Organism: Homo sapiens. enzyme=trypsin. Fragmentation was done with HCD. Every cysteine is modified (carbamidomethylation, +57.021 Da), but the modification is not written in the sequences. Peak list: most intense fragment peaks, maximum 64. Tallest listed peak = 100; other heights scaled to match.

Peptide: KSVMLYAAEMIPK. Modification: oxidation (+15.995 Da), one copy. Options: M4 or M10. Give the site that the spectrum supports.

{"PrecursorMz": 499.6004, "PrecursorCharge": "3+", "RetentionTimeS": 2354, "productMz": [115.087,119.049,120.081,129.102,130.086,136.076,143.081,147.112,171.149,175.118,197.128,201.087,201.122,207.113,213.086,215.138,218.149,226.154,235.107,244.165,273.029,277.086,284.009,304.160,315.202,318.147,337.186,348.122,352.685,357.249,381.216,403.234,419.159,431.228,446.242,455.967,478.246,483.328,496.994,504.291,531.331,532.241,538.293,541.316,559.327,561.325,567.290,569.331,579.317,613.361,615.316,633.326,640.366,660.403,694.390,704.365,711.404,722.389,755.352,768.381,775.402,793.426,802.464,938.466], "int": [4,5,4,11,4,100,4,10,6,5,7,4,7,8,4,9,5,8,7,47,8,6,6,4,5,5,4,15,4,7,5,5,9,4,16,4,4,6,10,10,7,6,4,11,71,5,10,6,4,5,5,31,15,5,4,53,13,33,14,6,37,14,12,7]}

The site is M10: KSVMLYAAEM[Oxidation]IPK. It is M10, and not M4, that fits b5 at 559.327, y6 at 704.365 and y7 at 775.402.

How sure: almost certain, 99%
Peak identities: 136.08 immonium Y, 559.33 b5, 704.37 y6, 244.17 y2, 775.40 y7, 722.39 b6, 633.33 y5, 446.24 b4, 348.12 internal AEM[Oxidation], 640.37 y6-CH4SO, 793.43 b7, 711.40 y7-CH4SO, 541.32 b5-H2O, 129.10 y1-H2O, 147.11 y1, 419.16 internal AAEM[Oxidation], 207.11 internal YA-CO, 226.15 y2-H2O, 235.11 internal YA, 357.25 y3, 531.33 a5, 938.47 y8, 569.33 y5-CH4SO, 277.09 internal EM[Oxidation], 615.32 y5-H2O, 315.20 b3, 318.15 internal SVM, 352.69 y6²⁺, 115.09 internal AA-CO, 143.08 internal AA, 694.39 a6, 130.09 y1-NH3, 201.09 internal AE